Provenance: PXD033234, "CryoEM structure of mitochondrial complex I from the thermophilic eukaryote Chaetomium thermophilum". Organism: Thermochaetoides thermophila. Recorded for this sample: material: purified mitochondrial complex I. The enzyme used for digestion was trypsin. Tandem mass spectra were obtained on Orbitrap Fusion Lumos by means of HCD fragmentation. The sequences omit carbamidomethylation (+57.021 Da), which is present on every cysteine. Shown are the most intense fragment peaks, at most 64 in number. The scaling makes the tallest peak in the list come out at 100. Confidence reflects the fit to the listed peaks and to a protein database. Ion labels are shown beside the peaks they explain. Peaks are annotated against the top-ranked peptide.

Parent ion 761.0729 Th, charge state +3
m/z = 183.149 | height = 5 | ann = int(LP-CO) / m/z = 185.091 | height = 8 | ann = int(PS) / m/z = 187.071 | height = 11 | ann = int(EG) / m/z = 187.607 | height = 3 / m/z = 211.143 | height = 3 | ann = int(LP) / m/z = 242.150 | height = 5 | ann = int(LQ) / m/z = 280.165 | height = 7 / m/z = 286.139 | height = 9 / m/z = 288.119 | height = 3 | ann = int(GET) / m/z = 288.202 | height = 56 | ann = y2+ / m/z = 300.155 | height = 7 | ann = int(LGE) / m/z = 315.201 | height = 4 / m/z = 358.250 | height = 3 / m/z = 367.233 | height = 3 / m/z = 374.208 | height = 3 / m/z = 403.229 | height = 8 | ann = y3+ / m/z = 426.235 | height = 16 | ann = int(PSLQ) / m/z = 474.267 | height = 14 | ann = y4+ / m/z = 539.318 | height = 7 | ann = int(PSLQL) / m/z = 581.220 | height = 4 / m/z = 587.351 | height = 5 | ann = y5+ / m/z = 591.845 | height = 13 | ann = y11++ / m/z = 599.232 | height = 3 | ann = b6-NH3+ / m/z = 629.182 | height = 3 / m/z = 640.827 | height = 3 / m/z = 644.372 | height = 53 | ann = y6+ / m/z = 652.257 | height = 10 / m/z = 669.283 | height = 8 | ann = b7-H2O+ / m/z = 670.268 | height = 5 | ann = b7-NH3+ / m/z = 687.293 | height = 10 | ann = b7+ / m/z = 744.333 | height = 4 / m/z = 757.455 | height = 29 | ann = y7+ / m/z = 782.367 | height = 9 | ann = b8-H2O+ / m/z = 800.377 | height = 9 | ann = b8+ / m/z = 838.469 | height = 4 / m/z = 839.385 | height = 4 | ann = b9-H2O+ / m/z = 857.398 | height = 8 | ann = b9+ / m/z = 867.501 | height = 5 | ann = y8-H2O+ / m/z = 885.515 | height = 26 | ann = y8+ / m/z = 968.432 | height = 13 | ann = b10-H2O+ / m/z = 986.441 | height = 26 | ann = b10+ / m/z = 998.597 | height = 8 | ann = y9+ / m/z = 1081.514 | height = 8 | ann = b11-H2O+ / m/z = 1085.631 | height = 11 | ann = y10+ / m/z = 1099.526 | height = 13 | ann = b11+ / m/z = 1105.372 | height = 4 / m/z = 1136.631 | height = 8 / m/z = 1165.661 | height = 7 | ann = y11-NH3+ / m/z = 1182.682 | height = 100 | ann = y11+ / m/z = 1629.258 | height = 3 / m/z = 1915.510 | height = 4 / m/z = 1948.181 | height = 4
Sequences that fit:
1. QAEGETALGELPSLQLGLADLR (99%)
PTMs: none; Calculated mass: 2280.1961 Da; Mass error: +0.3 ppm; Matched intensity: 86%; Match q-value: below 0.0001; Protein: Nucleoporin NIC96 (NIC96, G0S024); Protein positions: 151-172; Taxon: Chaetomium thermophilum; Precursor neutral mass: 2280.197 Da